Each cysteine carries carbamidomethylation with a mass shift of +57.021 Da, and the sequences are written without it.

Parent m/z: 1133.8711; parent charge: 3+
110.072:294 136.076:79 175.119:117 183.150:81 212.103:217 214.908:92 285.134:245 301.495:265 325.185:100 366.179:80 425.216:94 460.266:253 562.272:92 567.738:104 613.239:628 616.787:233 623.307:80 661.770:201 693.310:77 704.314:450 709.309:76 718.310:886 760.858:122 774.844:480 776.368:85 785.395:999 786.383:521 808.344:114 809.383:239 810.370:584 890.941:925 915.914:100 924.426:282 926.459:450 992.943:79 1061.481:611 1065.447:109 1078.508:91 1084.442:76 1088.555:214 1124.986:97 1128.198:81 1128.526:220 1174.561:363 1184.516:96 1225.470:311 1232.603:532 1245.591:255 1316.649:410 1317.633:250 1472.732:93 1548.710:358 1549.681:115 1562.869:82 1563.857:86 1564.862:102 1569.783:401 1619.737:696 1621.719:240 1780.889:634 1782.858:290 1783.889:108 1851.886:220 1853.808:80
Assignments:
- y1 +R, 175.119
- y3 +WV, 460.266
- y6 +YAD, 809.383
- y7 +D, 924.426
- y8 +H, 1061.481
- y9 +I, 1174.561
- y10 +A, 1245.591
- y10²⁺, 623.307
- y11 +A, 1316.649
- y13 +GV, 1472.732
- y14 +P, 1569.783
- y14²⁺, 785.395
- y16 +PN, 1780.889
- y16²⁺, 890.941
- y17 +A, 1851.886
- y17²⁺, 926.459
- b4, 425.216
- b5 +H, 562.272
- b6 +M, 693.310
- b7 +D, 808.344
- b9 +EQ, 1065.447
- b10 +C, 1225.470
- b10²⁺, 613.239
- b11²⁺ +P, 661.770
- b12²⁺ +L, 718.310
- b13 +L, 1548.710
- b13²⁺, 774.844
- b14 +A, 1619.737
- b14²⁺, 810.370
- b16²⁺ +PN, 915.914
- b18²⁺ +PG, 992.943
- b12-H2O²⁺, 709.309
- p-NH3³⁺, 1128.198
- int(PN), 212.103
- int(PGVA), 325.185
- int(IHD), 366.179
- imm(H), 110.072
- imm(Y), 136.076
- p-NH3³⁺ M+1, 1128.526
Sequence: HSTVHMDEQCPLLAPNPGVAAIHDYADWVR
Reliability: firm
Next best: nothing close
Chemical formula: C149H223N43O45S2
Calculated mass: 3398.5925 Da
Error: -0.3 ppm
Matched intensity: 73%
Organism: Gallus gallus
Precursor neutral mass: 3398.591 Da

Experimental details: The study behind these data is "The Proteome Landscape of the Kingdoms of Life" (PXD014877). Conditions of this sample: organism: Gallus gallus; fraction: high-pH fraction 7. The enzyme used for digestion was trypsin. Mass spectrometer: Q Exactive. Fragmentation method: HCD.